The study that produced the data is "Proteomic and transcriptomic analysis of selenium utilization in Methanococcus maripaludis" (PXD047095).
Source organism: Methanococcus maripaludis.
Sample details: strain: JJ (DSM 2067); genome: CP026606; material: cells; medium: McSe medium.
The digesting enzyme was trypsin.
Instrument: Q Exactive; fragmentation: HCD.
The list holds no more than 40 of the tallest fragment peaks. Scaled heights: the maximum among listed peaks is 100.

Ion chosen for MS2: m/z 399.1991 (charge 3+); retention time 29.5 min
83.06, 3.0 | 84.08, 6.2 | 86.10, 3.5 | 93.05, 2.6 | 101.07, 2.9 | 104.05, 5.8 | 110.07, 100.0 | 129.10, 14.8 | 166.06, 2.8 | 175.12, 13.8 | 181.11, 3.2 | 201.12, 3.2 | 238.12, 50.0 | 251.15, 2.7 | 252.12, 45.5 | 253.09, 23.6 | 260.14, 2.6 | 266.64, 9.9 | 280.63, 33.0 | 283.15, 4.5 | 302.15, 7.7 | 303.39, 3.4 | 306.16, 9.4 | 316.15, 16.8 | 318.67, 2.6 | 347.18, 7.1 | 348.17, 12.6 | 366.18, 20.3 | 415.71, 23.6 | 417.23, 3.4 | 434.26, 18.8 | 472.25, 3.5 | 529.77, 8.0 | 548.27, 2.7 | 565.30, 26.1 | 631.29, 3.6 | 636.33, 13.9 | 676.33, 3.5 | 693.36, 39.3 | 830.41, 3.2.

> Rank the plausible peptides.
1. HDIHGAMKMR - 99%

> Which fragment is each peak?
110.07  immonium H
252.12  b4^2+
693.36  y6
280.63  b5^2+
565.30  y4
253.09  b2
415.71  y7^2+
366.18  b3
434.26  y3
316.15  b6^2+
636.33  y5
175.12  y1
348.17  b3-H2O
306.16  y2
529.77  y9^2+
347.18  y6^2+
84.08  immonium K-NH3
104.05  immonium M
283.15  y4^2+
631.29  b6
86.10  immonium L/I
472.25  y8^2+
676.33  y6-NH3
417.23  y3-NH3
830.41  y7
548.27  y4-NH3
251.15  IH internal
260.14  MK internal
318.67  y5^2+